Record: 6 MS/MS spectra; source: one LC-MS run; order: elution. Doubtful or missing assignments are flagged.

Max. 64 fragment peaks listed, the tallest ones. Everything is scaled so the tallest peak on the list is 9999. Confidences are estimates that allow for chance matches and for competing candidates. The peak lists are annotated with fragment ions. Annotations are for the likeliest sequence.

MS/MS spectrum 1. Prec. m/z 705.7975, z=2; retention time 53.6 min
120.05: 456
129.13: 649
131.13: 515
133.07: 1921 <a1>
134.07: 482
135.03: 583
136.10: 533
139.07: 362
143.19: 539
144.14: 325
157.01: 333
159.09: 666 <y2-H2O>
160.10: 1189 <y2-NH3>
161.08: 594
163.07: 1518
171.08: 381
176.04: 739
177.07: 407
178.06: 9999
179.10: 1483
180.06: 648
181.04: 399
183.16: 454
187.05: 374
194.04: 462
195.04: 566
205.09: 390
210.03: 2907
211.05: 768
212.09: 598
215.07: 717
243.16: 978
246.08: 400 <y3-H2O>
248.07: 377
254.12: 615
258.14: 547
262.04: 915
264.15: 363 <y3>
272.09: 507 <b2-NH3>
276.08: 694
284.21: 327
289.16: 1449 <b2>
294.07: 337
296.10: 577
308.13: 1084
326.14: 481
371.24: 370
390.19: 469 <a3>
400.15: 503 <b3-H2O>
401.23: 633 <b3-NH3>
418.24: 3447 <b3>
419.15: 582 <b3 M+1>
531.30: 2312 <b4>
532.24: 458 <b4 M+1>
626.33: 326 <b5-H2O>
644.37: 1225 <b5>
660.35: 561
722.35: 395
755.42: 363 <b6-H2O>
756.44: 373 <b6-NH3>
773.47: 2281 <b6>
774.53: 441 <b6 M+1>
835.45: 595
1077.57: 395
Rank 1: C(cam)QEILEVDC(cam)SAS
Conf.: very strong

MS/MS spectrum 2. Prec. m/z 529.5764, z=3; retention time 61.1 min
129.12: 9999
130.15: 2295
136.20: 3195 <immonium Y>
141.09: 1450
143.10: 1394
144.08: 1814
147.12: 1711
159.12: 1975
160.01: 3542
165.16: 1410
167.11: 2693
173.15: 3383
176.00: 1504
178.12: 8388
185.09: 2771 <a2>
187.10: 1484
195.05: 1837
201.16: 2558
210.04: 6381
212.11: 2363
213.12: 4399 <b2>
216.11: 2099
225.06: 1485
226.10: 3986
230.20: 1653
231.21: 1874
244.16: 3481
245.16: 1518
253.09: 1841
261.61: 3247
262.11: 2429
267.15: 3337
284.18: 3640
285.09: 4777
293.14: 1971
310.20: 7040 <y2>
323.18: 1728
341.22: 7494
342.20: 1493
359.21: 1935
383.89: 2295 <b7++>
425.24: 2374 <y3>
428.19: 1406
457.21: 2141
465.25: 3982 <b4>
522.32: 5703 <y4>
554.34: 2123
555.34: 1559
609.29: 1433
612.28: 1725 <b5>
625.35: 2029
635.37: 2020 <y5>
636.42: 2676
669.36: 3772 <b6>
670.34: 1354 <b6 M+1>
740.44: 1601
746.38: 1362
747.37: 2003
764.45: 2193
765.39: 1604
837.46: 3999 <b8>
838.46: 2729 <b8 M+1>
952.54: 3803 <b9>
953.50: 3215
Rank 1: DPN(deam)HFGPADLPDKY
Conf.: strong

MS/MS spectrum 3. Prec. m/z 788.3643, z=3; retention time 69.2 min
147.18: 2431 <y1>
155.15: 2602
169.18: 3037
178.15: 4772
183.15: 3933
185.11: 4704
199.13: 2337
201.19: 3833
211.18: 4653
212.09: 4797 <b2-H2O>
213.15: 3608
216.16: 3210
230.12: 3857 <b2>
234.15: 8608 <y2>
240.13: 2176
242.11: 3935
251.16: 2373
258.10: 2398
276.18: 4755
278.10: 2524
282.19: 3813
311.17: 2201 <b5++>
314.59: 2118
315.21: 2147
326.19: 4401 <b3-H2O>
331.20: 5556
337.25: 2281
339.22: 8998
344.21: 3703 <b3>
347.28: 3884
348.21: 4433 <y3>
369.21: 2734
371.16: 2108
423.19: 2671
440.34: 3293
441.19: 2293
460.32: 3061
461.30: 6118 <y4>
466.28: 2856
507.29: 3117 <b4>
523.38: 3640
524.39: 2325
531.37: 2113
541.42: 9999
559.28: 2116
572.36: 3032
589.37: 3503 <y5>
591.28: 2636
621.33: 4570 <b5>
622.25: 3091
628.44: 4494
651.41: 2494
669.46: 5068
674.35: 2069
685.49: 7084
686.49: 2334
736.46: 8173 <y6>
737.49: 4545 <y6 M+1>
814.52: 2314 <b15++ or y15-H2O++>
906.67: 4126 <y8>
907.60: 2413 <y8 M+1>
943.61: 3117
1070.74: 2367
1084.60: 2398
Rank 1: (cam)-ATNYNPGSESTDYGIFQINSK
Conf.: moderate

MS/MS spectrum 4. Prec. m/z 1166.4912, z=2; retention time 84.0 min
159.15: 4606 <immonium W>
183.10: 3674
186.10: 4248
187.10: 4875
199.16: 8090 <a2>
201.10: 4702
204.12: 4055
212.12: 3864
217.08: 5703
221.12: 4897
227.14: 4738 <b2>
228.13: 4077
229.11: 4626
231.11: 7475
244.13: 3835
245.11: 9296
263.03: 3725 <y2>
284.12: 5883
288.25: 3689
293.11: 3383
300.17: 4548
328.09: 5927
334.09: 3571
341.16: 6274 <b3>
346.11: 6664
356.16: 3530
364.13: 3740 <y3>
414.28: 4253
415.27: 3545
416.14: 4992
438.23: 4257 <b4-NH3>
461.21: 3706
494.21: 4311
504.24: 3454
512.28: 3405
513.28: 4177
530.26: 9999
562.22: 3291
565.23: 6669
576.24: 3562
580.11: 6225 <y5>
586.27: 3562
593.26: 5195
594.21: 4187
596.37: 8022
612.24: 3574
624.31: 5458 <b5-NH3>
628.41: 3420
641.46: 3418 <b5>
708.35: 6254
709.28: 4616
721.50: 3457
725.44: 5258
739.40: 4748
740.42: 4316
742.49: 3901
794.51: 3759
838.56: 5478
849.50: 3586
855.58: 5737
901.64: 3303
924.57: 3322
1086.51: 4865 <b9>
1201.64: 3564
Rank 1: LLNNWDVC(cam)ADM(ox)VGTFTDTED
Conf.: strong

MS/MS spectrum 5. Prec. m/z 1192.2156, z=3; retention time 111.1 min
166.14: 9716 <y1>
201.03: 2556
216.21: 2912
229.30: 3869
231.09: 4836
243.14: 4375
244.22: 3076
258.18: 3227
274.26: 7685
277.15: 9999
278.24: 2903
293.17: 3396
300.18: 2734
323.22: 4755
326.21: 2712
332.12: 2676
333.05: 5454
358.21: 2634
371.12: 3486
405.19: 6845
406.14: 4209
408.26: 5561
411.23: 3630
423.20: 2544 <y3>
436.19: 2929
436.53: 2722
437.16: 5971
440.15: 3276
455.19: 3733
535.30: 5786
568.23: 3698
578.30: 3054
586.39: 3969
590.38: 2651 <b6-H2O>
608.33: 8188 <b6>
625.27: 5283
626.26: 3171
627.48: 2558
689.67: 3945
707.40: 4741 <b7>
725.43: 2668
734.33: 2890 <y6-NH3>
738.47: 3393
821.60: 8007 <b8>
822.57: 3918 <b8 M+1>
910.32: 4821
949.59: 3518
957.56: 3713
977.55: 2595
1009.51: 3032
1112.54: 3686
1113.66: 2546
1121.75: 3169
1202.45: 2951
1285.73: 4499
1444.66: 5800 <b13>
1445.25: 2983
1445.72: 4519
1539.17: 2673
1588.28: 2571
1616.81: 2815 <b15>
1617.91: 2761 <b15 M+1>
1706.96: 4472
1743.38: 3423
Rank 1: ATPPQIVNGDQYC(cam)GDYELFVEAVEQNTLQEF
Conf.: strong

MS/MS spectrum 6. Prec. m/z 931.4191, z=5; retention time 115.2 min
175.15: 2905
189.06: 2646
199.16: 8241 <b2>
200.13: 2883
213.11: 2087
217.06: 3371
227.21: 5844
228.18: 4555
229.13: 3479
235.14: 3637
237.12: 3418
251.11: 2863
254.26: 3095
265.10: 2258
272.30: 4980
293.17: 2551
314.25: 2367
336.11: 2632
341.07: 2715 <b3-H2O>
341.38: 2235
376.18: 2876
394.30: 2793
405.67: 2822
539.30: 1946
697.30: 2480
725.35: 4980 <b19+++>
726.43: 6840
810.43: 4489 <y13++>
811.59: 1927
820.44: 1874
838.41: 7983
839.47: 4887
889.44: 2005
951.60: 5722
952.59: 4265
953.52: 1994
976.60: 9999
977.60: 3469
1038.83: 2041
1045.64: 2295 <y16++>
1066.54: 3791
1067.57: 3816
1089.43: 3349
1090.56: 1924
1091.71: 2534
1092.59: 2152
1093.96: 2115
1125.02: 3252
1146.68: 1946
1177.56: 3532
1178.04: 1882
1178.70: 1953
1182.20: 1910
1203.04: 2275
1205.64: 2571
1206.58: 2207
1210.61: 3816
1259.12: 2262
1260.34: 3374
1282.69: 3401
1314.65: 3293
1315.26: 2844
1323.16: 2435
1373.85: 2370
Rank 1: VVC(cam)DGAYRPVC(cam)AHDGHTYDNDC(cam)WRQQAEC(cam)QQQRSIPM(ox)K isolated at M+1
Conf.: very weak
Close rivals: DSSKPQGSAHADTWNRWSELSSPLDDSATSATTASVSSTDC(cam)SPR [very weak]

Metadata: Proteins were digested with trypsin. For these spectra the fragmentation method was HCD. Low-resolution MS/MS; allow 0.5 m/z on fragment masses.